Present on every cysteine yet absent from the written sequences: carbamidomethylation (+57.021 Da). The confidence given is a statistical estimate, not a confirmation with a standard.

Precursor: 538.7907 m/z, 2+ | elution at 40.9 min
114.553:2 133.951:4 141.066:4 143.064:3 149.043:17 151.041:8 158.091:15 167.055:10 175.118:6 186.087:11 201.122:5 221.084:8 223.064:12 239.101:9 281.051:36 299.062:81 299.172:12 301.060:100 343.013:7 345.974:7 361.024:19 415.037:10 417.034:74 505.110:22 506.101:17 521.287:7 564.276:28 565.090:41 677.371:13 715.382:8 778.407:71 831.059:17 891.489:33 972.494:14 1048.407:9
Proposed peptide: NALTLPYER (near certain)
Modifications: none
Molecular formula: C48H77N13O15
Cleavages seen: 4 of 8
Protein: Elongator complex protein 5 (Elp5, Q24050)
Taxon: Drosophila melanogaster
Fragment ions: 175.118 (y(1)); 564.276 (y(4)); 778.407 (y(6)); 891.489 (y(7)); 186.087 (b(2)); 299.172 (b(3)); 158.091 (a(2))

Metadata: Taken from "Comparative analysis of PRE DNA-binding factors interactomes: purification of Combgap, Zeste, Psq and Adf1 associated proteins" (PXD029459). The sample was sourced from Drosophila melanogaster. The sample: strain: S2 cells; material: nuclear extract; extract: immunoprecipitation eluate. The enzyme used for digestion was trypsin. The mass spectrometer used for acquisition was Orbitrap Fusion Lumos.